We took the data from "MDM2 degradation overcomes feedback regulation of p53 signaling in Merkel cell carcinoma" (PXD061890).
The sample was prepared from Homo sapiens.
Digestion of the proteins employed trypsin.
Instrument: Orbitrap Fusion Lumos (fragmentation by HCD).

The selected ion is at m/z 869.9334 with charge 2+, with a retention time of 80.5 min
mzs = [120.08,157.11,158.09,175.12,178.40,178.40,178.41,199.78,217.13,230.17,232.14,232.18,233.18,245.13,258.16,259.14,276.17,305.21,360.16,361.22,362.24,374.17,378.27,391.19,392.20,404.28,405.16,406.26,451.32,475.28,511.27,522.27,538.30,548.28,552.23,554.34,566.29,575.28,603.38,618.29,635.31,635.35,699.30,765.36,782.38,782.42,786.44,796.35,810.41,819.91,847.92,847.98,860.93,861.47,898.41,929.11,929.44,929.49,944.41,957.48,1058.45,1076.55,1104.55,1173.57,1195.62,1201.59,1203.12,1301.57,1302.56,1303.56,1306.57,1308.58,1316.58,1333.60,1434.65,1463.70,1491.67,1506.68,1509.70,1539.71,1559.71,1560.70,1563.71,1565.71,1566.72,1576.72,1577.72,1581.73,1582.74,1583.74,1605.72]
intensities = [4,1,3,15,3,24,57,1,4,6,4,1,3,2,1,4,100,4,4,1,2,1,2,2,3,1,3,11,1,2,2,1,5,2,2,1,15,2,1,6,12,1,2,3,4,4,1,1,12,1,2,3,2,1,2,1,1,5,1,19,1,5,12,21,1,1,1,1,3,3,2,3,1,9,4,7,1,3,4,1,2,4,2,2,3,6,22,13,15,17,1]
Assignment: [TMTpro]-TC[Carbamidomethyl]PFFFPFDTR
Estimated confidence: near certain
Calculated monoisotopic mass: 1737.8510 Da
Matched intensity: 56%
Order not shown by the fragments: P3-F4
Assigned peaks:
  276.17 y2
  1173.57 y9
  957.48 b5
  175.12 y1
  566.29 b2
  1104.55 b6
  810.41 b4
  635.31 y5
  406.26 b1
  1333.60 y10
  1463.70 b9
  618.29 y5-NH3
  538.30 a2
  929.49 a5
  1076.55 a6
  360.16 internal PFD
  120.08 Imm-F
  217.13 internal PF-CO
  782.38 y6
  259.14 y2-NH3
  305.21 tag ion
  782.42 a4
  405.16 internal C[Carbamidomethyl]PF
  765.36 y6-NH3
  392.20 internal PFF
  158.09 y1-NH3
  378.27 a1
  548.28 b2-H2O
  245.13 internal PF
  860.93 parent-H2O 2+
  391.19 y3
  552.23 internal C[Carbamidomethyl]PFF
  258.16 y2-H2O
  374.17 y3-NH3
  157.11 y1-H2O
  1201.59 b7
  635.35 a3
  1316.58 y10-NH3